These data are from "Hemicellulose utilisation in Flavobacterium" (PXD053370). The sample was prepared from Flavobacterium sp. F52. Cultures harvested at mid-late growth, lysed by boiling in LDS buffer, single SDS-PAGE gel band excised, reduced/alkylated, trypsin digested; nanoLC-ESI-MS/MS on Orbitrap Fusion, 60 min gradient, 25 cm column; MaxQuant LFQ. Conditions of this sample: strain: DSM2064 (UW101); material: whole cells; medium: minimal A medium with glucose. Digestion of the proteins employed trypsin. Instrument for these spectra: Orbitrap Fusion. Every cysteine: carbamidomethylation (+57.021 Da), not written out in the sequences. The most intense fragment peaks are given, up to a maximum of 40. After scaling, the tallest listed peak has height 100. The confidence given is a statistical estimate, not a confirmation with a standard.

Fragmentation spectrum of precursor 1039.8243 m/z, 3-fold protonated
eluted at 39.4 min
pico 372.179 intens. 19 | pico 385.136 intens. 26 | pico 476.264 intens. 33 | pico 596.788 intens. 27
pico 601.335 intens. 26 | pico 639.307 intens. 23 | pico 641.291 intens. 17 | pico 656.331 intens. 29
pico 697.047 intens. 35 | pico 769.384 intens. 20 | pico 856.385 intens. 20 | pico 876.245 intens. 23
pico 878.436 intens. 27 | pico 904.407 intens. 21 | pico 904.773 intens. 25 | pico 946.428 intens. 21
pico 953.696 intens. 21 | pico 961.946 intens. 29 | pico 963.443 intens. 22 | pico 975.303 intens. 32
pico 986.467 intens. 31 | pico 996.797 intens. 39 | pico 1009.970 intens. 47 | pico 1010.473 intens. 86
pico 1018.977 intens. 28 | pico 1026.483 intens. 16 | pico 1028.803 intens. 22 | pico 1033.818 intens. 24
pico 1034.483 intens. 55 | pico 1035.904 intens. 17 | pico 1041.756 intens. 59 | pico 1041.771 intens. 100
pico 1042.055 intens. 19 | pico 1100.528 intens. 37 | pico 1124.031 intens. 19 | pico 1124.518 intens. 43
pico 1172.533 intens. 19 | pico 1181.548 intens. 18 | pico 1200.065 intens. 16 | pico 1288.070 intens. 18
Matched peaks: y4 476.264; y16^2 904.407; y18^2 +PN 1009.970; y20^2 +DI 1124.031; b6 656.331; y21-17^2 1172.533; b6-17 639.307; b19-18^2 1018.977; p-18^3 1033.818; int EEL 372.179; y18^2 iso1 1010.473
Possible peptides:
#1 LGNEELTNDIPNVSEEATKDLDEN(deam)GMIR | 0.35
#2 something unlisted | 0.65
Precursor neutral mass: 3116.451 Da